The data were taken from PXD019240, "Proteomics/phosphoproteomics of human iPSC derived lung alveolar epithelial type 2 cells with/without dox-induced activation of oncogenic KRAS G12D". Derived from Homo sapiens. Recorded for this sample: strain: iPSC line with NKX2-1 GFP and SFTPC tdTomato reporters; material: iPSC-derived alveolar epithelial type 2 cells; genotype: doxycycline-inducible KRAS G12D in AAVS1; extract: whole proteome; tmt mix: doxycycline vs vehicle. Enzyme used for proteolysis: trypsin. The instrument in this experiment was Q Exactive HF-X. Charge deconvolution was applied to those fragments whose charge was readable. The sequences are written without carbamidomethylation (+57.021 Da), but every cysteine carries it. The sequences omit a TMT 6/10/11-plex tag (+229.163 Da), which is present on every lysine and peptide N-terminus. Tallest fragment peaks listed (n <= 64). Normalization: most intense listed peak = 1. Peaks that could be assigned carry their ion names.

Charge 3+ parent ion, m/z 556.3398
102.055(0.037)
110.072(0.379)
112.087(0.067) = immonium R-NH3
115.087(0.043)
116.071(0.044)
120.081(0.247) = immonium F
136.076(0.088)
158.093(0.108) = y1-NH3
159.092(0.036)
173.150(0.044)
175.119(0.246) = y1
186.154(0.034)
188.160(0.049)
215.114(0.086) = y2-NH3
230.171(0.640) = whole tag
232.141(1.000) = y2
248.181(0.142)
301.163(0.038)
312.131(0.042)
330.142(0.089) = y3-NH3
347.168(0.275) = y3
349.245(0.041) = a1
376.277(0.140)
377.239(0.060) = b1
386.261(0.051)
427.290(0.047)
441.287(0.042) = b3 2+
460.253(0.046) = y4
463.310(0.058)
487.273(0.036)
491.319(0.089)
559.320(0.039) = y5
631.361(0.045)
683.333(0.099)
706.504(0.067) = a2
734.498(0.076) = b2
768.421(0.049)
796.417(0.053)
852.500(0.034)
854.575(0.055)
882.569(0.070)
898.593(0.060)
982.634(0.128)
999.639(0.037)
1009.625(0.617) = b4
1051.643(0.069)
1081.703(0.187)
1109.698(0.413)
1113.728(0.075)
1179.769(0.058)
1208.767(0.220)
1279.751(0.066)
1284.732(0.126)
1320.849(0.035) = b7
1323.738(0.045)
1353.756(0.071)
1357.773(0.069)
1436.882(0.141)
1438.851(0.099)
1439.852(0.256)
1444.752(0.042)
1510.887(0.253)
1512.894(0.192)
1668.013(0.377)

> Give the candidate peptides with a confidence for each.
1. FKFQVVIN[+0.9840]GR	0.99

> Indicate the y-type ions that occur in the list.
y1, y2, y3, y4 and y5.

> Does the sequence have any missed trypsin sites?
Yes: after K2 (1 in all).

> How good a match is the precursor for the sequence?
The calculated m/z equals 556.3397; accordingly, the error equals +0.2 ppm.

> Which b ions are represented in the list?
b1, b2, b3, b4 and b7.